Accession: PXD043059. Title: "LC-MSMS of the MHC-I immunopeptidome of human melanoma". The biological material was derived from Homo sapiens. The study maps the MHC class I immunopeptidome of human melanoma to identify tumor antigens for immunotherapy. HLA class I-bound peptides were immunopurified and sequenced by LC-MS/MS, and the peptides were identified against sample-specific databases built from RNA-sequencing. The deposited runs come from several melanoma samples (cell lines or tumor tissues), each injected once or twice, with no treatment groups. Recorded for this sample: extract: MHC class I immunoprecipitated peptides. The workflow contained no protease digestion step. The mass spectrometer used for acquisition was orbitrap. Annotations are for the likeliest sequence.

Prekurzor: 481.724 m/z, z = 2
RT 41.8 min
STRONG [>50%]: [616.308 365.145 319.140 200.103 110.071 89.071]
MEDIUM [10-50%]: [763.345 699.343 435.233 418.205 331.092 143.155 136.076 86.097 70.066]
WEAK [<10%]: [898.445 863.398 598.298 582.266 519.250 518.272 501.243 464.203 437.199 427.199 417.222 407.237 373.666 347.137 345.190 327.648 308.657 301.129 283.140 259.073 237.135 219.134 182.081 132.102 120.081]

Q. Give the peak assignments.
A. 182.081 y1 +Y, 319.140 y2 +H, 418.205 y3 +V, 519.250 y4 +T, 616.308 y5 +P, 308.657 y5++, 763.345 y6 +M(+15.99), 200.103 b2 +AQ, 347.137 b3 +M(+15.99), 301.129 y2-H2O, 501.243 y4-H2O, 598.298 y5-H2O, 699.343 y6-CH4SO, 437.199 y7-H2O++, 283.140 b3-CH4SO, 237.135 internal VH, 435.233 internal PTVH, 70.066 imm(P), 110.071 imm(H), 136.076 imm(Y)

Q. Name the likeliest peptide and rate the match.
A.
#1 AQM(+15.99)PTVHY, probability 99%

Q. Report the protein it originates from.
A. Actin-like protein 6A (ACTL6A, O96019), residues 280 to 287; it is shared, with other genes numbering 1.

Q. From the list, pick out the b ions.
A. b2 and b3.

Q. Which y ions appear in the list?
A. y1, y2, y3, y4, y5 and y6.

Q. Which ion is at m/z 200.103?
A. The signal at m/z 200.103 is annotated b2: the first 2 residues (AQ), charge 1+.